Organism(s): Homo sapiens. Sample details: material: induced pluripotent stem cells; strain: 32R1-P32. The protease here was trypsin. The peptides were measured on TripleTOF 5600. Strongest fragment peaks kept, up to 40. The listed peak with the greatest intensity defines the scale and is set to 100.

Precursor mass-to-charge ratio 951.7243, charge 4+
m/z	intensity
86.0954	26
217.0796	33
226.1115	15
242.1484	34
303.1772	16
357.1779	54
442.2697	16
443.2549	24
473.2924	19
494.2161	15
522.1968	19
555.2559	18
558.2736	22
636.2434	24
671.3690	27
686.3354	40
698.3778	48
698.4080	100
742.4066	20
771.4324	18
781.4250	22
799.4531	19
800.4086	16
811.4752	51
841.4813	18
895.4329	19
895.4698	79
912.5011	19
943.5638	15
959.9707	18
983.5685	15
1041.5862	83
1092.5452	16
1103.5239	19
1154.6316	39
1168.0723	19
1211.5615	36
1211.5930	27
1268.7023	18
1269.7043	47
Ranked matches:
- LQDISELLATGAGLSESEAEPDGDHNITELPQAVAGR, very likely, 90%
Mods: none
Chemical formula: C160H259N45O62
Precursor error: +4.8 ppm
Matched intensity: 58%
Backbone bonds with an ion: 15 of 36
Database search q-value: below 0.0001
Protein match: Suppressor of SWI4 1 homolog (PPAN, Q9NQ55)
Interpreted peaks:
86.0954	26	L/I immonium
217.0796	33	?
226.1115	15	?
242.1484	34	b2
303.1772	16	y3
357.1779	54	b3
442.2697	16	?
443.2549	24	?
473.2924	19	y5
494.2161	15	?
522.1968	19	internal-PDGDH
555.2559	18	?
558.2736	22	?
636.2434	24	?
671.3690	27	?
686.3354	40	b6
698.3778	48	?
698.4080	100	y7
742.4066	20	?
771.4324	18	?
781.4250	22	?
799.4531	19	?
800.4086	16	?
811.4752	51	y8
841.4813	18	?
895.4329	19	y17++
895.4698	79	b8-NH3
912.5011	19	b8
943.5638	15	?
959.9707	18	y18++
983.5685	15	?
1041.5862	83	y10
1092.5452	16	?
1103.5239	19	y21++
1154.6316	39	y11
1168.0723	19	?
1211.5615	36	y23++
1211.5930	27	?
1268.7023	18	y12
1269.7043	47	?